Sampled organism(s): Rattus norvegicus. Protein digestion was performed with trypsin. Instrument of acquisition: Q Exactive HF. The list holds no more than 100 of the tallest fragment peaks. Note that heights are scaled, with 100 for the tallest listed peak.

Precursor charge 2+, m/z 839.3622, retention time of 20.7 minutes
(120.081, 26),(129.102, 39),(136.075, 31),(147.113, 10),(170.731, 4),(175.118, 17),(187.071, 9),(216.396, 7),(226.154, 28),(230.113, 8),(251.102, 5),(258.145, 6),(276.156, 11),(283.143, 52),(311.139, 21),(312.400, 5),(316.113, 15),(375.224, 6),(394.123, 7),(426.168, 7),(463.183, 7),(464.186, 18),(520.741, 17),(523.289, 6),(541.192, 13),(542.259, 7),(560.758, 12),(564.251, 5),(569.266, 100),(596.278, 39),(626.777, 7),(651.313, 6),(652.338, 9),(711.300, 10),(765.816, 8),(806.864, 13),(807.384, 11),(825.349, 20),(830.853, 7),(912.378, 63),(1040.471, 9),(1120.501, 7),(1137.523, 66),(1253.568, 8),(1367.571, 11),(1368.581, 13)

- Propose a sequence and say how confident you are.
  FYDDPKSNDGNSYR [0.99]

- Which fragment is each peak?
  120.081: immonium F | 136.075: immonium Y | 175.118: y(1) | 226.154: int(PK) | 251.102: int(SY) | 283.143: a(2) | 311.139: b(2) | 394.123: int(YDD) | 426.168: b(3) | 520.741: y(9)^2+ | 541.192: b(4) | 542.259: int(PKSND) | 560.758: y(10)-NH3^2+ | 569.266: y(10)^2+ | 596.278: y(5) | 626.777: y(11)^2+ | 711.300: y(6) | 765.816: y(13)^2+ | 825.349: y(7) | 830.853: prec-NH3^2+ | 912.378: y(8) | 1040.471: y(9) | 1120.501: y(10)-NH3 | 1137.523: y(10) | 1367.571: y(12) | 1368.581: y(12) 13C

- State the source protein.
  NADH dehydrogenase [ubiquinone] 1 alpha subcomplex subunit 10, mitochondrial (Ndufa10l1, A0A1W2Q6F8), residues 117 to 130.

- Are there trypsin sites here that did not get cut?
  Cleavage did not occur after K6; the total is 1.